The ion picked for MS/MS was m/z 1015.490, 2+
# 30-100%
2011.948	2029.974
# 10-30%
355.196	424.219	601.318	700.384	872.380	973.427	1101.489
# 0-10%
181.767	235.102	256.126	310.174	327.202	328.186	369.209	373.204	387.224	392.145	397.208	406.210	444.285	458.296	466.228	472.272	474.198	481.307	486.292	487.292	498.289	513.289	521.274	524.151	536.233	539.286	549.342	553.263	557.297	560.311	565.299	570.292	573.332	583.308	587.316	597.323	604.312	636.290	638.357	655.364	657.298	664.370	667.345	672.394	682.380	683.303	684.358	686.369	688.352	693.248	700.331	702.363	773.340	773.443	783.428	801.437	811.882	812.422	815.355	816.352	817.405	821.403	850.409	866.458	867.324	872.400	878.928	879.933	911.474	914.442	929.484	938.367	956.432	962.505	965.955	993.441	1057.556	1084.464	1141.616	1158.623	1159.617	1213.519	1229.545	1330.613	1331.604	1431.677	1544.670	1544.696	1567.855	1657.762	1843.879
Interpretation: VSSVLDVTQQTGDFENYK
Conf.: 99%
PTMs: none | Monoisotopic mass: 2028.9640 Da | Matched intensity: 69% | Cleavages seen: 16 of 17 | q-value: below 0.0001 | Source protein: Outer membrane receptor proteins, mostly Fe transport (SAMN05444388_103133, A0A1M5KNR4)
Peaks accounted for: 310.174: y2+ | 424.219: y3+ | 553.263: y4+ | 700.331: y5+ | 815.355: y6+ | 872.380: y7+ | 973.427: y8+ | 1101.489: y9+ | 1229.545: y10+ | 1330.613: y11+ | 1544.696: y13+ | 1657.762: y14+ | 878.928: y15++ | 1843.879: y16+ | 965.955: y17++ | 373.204: b4+ | 486.292: b5+ | 601.318: b6+ | 700.384: b7+ | 801.437: b8+ | 929.484: b9+ | 1057.556: b10+ | 1158.623: b11+ | 406.210: y3-H2O+ | 536.233: y4-NH3+ | 683.303: y5-NH3+ | 1084.464: y9-NH3+ | 657.298: y11-NH3++ | 256.126: b3-H2O+ | 355.196: b4-H2O+ | 583.308: b6-H2O+ | 682.380: b7-H2O+ | 783.428: b8-H2O+ | 911.474: b9-H2O+ | 458.296: a5+ | 672.394: a7+ | 773.443: a8+ | 2029.974: precursor+ | 328.186: int(VLD) | 387.224: int(SSVL) | 392.145: int(DFE) | 816.352: y6+ isotope | 1159.617: b11+ isotope

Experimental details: Source species: Flavobacterium johnsoniae. The sample: medium: CYE medium. Digestion: trypsin. Mass spectrometer used: timsTOF Pro.